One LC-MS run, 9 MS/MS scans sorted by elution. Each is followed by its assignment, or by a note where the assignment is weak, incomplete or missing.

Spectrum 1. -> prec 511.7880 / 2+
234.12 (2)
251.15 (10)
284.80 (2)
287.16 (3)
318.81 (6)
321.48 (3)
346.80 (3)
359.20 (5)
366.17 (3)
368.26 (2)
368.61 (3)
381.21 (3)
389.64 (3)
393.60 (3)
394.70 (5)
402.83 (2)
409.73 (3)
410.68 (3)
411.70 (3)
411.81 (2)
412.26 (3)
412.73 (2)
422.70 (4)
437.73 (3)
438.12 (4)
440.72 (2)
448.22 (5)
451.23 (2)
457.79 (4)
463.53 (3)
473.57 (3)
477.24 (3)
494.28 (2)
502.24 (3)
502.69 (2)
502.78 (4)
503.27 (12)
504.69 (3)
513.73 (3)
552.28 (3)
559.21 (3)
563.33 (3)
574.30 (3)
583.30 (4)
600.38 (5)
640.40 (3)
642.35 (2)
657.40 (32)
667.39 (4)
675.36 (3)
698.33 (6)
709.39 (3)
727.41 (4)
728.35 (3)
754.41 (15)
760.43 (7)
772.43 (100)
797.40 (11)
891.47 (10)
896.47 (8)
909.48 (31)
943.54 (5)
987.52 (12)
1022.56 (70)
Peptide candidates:
- LHLNAELGR - about even
Precursor neutral mass: 1021.561 Da
Labelled peaks: 772.43 y7, 909.48 y8, 754.41 y7-H2O, 503.27 prec-NH3 2+, 251.15 b2, 891.47 y8-H2O, 502.78 prec-H2O 2+

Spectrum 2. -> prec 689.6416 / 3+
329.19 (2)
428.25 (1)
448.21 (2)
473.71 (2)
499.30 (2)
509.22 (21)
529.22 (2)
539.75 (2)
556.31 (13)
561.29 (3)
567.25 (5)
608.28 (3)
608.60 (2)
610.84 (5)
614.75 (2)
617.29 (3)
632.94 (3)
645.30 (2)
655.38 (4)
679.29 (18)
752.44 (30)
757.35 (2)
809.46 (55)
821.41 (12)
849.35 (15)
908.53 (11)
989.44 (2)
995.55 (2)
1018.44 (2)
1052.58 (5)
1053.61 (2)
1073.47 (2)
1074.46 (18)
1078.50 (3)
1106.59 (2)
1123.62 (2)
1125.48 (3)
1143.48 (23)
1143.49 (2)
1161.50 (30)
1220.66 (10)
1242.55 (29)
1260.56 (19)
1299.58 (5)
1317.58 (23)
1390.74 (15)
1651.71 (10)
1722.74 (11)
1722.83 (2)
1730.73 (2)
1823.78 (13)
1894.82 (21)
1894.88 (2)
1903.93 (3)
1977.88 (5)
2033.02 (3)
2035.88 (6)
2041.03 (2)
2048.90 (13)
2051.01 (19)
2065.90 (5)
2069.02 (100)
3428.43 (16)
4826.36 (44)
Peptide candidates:
- ATATAC(cam)RPC(cam)PC(cam)PYIDASR - highly likely
Mods: carbamidomethylation on C6, carbamidomethylation on C9 and carbamidomethylation on C11
Calculated mass: 2065.9132 Da
Mass error: -4.9 ppm
Cleavages seen: 8 of 17
Precursor neutral mass: 2065.903 Da
Order not fixed by the main ion series: A1-T2, C6-C9, P10-C11, P12-Y13, D15-R18
Labelled peaks: 1894.82 y16, 1823.78 y15, 821.41 y7, 1722.74 y14, 1651.71 y13, 1977.88 y17-H2O, 561.29 y5, 1078.50 y9, 989.44 y17-H2O 2+, 448.21 y4, 539.75 y9 2+, 614.75 b11-H2O 2+, 608.60 y15 3+

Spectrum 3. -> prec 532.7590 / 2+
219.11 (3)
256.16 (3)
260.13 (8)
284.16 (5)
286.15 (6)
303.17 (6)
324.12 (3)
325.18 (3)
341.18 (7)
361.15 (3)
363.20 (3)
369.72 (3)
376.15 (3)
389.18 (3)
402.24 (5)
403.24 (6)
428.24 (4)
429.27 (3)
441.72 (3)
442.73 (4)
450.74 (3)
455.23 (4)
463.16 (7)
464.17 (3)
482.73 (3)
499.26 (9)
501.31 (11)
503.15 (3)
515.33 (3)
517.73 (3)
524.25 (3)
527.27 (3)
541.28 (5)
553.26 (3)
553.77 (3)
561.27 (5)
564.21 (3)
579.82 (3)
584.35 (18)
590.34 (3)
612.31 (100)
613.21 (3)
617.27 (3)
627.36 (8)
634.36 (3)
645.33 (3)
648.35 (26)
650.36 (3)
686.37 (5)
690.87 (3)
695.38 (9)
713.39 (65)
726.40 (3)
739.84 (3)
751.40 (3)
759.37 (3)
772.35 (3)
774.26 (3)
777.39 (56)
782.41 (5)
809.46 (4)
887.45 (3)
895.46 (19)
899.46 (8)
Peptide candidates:
- TWEM(ox)VVQR - almost certain
Mods: oxidation on M4
Calculated mass: 1063.5121 Da
Mass error: -8.1 ppm
Cleavages seen: 5 of 7
Precursor neutral mass: 1063.503 Da
Order not fixed by the main ion series: T1-W2, Q7-R8
Labelled peaks: 713.39 y6-CH4SO, 777.39 y6, 648.35 y5, 501.31 y4, 899.46 y7-CH4SO, 463.16 internal WEM(ox), 303.17 y2, 286.15 y2-NH3, 402.24 y3, 564.21 b4, 524.25 prec-NH3 2+, 389.18 a3, 759.37 y6-H2O, 376.15 internal EM(ox)V

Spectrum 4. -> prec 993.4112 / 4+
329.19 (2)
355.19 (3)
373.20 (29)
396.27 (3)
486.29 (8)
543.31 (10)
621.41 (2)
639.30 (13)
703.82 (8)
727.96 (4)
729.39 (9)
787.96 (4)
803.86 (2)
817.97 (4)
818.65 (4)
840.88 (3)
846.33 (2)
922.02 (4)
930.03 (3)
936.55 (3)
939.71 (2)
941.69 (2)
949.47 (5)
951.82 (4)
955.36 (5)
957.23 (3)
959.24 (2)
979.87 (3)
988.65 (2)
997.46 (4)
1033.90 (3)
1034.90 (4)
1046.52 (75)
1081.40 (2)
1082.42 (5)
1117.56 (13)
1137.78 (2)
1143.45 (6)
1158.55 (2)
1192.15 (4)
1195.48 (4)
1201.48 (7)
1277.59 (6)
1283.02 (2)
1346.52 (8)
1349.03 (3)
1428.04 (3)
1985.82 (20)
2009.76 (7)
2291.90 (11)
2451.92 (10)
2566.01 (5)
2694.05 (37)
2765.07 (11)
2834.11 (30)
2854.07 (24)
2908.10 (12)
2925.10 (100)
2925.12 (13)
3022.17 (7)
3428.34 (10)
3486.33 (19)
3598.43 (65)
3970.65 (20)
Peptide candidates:
- GSEC(cam)HPQSGQC(cam)HC(cam)QPGTTGPQC(cam)LEC(cam)APGYWGLPEK - highly likely
Mods: carbamidomethylation on C4, carbamidomethylation on C11, carbamidomethylation on C13, carbamidomethylation on C22 and carbamidomethylation on C25
Calculated mass: 3969.6386 Da
Mass error: -5.8 ppm
Cleavages seen: 14 of 34
Precursor neutral mass: 3969.616 Da
Order not fixed by the main ion series: G1-T18, G28-Y29, P33-K35
Labelled peaks: 1046.52 y9, 3598.43 b32, 2694.05 b24, 373.20 y3, 2854.07 b25, 1985.82 prec 2+, 3970.65 prec, 1117.56 y10, 639.30 y11 2+, 2925.12 b26, 2908.10 b26-NH3, 2291.90 b21, 543.31 y5, 2451.92 b22, 3428.34 b30, 729.39 y6, 486.29 y4, 703.82 y12 2+, 3022.17 b27, 2009.76 b18, 1143.45 b30 3+, 1277.59 y11, 949.47 y8, 1082.42 b20 2+, 817.97 b22 3+, 1033.90 b19 2+, 355.19 y3-H2O, 1081.40 b29 3+, 1283.02 b23 2+

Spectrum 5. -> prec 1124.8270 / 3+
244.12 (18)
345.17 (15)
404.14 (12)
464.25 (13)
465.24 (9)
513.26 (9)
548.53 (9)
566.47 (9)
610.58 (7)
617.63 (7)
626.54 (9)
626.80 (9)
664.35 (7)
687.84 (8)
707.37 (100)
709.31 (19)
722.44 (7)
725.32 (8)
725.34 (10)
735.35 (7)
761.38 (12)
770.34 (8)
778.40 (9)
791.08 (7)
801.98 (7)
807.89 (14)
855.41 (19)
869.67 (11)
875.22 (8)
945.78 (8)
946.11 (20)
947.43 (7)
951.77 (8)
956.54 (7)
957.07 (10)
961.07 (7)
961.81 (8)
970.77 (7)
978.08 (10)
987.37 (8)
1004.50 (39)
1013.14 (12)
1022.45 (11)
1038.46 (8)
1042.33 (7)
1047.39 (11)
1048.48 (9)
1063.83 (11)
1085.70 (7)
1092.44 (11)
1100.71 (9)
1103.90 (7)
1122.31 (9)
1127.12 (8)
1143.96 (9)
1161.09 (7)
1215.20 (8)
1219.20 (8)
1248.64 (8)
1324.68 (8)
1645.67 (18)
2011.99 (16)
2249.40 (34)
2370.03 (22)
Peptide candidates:
- LEEGVASDEEEAEGAEPGSAPGQEPEAPPPATPQ - about even
Precursor neutral mass: 3371.459 Da
Labelled peaks: 707.37 y7, 1004.50 y10, 345.17 y3, 464.25 internal PPPAT, 761.38 y8-NH3, 513.26 y5, 778.40 y8

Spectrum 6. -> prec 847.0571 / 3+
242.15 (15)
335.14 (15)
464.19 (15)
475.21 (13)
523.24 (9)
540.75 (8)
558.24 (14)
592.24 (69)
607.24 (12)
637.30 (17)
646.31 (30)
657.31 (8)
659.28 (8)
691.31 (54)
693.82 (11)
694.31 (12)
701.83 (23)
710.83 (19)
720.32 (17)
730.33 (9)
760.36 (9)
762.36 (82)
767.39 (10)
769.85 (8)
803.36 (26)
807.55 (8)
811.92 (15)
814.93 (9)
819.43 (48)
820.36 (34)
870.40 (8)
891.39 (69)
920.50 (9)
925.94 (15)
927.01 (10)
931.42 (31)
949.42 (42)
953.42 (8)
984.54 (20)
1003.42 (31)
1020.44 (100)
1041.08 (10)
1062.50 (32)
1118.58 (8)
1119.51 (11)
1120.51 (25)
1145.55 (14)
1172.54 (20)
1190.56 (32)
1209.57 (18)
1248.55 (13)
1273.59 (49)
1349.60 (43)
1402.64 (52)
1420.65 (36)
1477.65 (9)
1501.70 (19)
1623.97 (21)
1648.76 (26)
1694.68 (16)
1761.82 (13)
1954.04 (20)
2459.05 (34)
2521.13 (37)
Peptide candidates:
- KM(ox)ESDLTQLQTEVEEAVQEC(cam)R - almost certain
Mods: oxidation on M2 and carbamidomethylation on C20
Calculated mass: 2538.1578 Da
Mass error: -3.3 ppm
Cleavages seen: 14 of 20
Precursor neutral mass: 2538.149 Da
Order not fixed by the main ion series: K1-D5, T7-Q8, C20-R21
Labelled peaks: 1020.44 y8, 762.36 y6, 592.24 y4, 891.39 y7, 691.31 y5, 1402.64 b12-H2O, 1273.59 b11-H2O, 1349.60 y11, 949.42 b8, 1420.65 b12, 1062.50 b9, 1190.56 b10, 931.42 b8-H2O, 1003.42 y8-NH3, 646.31 b11 2+, 803.36 b7-H2O, 1648.76 b14, 701.83 b12-H2O 2+, 1172.54 b10-H2O, 1501.70 b13-H2O, 710.83 b12 2+, 637.30 b11-H2O 2+, 720.32 b6, 335.14 y2, 242.15 internal QL, 464.19 y3, 475.21 b8 2+, 1248.55 y10, 607.24 b5, 1119.51 y9, 730.33 y12-H2O 2+, 1477.65 y12, 760.36 b13 2+, 523.24 b9-NH3 2+

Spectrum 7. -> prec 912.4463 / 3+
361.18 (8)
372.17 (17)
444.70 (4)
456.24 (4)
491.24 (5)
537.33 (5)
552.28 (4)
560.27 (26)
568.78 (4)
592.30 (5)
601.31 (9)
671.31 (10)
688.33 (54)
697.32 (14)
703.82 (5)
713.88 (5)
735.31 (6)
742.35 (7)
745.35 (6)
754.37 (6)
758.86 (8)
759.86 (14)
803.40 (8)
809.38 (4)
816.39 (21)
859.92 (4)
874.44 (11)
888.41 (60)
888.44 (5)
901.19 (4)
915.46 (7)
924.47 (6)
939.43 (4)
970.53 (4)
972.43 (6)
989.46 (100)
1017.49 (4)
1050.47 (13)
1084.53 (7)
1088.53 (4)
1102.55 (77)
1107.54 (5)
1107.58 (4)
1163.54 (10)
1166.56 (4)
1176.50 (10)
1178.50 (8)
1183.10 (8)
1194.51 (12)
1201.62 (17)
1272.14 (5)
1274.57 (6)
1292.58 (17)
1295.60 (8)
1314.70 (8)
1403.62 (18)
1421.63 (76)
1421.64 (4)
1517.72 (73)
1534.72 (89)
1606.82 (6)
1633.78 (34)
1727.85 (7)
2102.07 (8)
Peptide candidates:
- ELEFDTDKDTVQLVITEAQQADAR - almost certain
Mods: none
Calculated mass: 2734.3297 Da
Mass error: -4.6 ppm
Cleavages seen: 12 of 23
Precursor neutral mass: 2734.317 Da
Order not fixed by the main ion series: E1-E3, F4-D5, D7-T10, V11-Q12, E17-A18, Q20-A21, D22-R24
Labelled peaks: 989.46 y9, 1534.72 b13, 1102.55 y10, 1517.72 b13-NH3, 888.41 y8, 688.33 y6, 1633.78 b14, 560.27 y5, 1403.62 b12-H2O, 372.17 b3, 1201.62 y11, 1194.51 b10, 1176.50 b10-H2O, 671.31 y6-NH3, 601.31 y11 2+, 1314.70 y12, 361.18 y3, 2102.07 y19, 758.86 b13-H2O 2+, 915.46 b16-H2O 2+, 742.35 y7-NH3, 1084.53 y10-H2O, 924.47 b16 2+, 735.31 b6, 972.43 y9-NH3, 592.30 y11-H2O 2+, 1088.53 b19 2+, 1421.64 b12, 444.70 y8 2+

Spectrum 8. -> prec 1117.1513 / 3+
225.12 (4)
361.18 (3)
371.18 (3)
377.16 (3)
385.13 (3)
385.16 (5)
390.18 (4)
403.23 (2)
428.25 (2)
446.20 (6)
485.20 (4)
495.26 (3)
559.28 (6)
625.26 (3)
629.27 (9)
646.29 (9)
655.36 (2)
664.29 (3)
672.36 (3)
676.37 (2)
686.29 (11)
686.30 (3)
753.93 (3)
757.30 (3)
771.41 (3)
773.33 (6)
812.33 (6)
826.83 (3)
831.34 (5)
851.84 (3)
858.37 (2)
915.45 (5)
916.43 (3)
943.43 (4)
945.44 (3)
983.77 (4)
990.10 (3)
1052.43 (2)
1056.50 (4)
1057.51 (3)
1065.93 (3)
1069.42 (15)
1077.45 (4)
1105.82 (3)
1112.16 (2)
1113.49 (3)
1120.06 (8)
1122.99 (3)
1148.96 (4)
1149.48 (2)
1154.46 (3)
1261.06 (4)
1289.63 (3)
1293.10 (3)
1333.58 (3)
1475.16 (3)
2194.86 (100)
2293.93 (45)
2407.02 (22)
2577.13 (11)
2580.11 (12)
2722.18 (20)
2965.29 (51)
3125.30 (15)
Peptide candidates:
- (pyro)-QIC(cam)PFGSGIIVGPDDSAVDMDEC(cam)KEPDVC(cam)R - highly likely
Mods: cyclisation to pyroglutamate on the N-terminus, carbamidomethylation on C3, carbamidomethylation on C23 and carbamidomethylation on C29
Calculated mass: 3348.4407 Da
Mass error: -2.6 ppm
Cleavages seen: 11 of 29
Precursor neutral mass: 3348.432 Da
Order not fixed by the main ion series: Q1-I2, P4-F5, G8-I9, P13-A17, V18-E25, P26-R30
Labelled peaks: 2194.86 y19, 2965.29 y27, 2293.93 y20, 2407.02 y21, 1069.42 y18 2+, 3125.30 y28, 2577.13 y23, 629.27 b5, 646.29 y5, 446.20 internal PFGSG, 773.33 b7, 812.33 b8-H2O, 385.16 b3, 1056.50 b10, 943.43 b9, 225.12 b2, 686.30 b6, 371.18 internal IC(cam)P, 826.83 y13 2+

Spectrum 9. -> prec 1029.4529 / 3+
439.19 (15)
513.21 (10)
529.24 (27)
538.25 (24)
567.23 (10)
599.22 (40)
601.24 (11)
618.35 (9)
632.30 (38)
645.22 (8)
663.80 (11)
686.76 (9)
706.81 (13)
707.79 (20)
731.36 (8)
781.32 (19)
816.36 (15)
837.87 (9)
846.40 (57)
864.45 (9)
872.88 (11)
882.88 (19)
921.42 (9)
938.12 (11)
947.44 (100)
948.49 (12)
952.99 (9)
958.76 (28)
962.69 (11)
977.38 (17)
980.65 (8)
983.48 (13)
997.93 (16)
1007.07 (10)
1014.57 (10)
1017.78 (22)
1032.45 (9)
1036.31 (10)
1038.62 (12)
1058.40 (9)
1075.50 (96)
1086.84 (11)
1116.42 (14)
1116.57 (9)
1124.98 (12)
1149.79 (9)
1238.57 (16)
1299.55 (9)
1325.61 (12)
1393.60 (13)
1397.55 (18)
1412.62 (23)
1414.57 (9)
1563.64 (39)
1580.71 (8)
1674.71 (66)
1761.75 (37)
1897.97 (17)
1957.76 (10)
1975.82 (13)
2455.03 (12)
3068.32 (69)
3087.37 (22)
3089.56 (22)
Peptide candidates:
- FGSFC(cam)PTTC(cam)GIADFLSSYQTDVDNDLR - almost certain
Mods: carbamidomethylation on C5 and carbamidomethylation on C9
Calculated mass: 3085.3434 Da
Mass error: -2.1 ppm
Cleavages seen: 13 of 26
Precursor neutral mass: 3085.337 Da
Order not fixed by the main ion series: F1-F4, P6-C9, G10-A12, F14-L15, D23-R27
Labelled peaks: 947.44 y8, 1075.50 y9, 1674.71 b15, 846.40 y7, 599.22 b5, 632.30 y5, 1761.75 b16, 529.24 y9-H2O 2+, 538.25 y9 2+, 1412.62 y12, 1238.57 y10, 439.19 b4, 706.81 y12 2+, 2455.03 b22, 1325.61 y11, 1058.40 b9, 1414.57 b13, 1299.55 b12, 921.42 y16-NH3 2+, 731.36 y6

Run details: Derived from Mus musculus. The sample: strain: C57BL/6; material: lung; extract: extracellular matrix. Digestion was done with trypsin. The experiment used Q Exactive HF as its mass spectrometer.